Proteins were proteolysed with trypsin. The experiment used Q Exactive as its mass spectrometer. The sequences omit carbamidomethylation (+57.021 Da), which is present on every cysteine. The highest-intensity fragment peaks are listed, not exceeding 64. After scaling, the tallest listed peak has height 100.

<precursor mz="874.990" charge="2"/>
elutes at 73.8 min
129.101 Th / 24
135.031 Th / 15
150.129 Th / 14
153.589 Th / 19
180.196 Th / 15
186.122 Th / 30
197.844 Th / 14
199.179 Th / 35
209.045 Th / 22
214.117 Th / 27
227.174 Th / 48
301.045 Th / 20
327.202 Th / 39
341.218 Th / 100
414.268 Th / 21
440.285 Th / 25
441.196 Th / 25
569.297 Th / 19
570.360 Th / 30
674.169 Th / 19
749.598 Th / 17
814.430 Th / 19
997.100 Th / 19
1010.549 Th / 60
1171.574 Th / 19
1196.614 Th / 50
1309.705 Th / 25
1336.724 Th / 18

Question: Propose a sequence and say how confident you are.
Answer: LINVLGEPVDEK[+27.9949]GPIK (prob. 0.90)

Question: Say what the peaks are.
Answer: 129.101 y1-H2O | 186.122 int(NV-CO) | 199.179 a2 | 214.117 int(NV) | 227.174 b2 | 327.202 int(INV) | 341.218 b3 | 414.268 y4 | 440.285 b4 | 441.196 int(EPVD) | 570.360 y5 | 814.430 y7 | 1010.549 y9 | 1196.614 y11 | 1309.705 y12

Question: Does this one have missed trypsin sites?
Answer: Count: 0.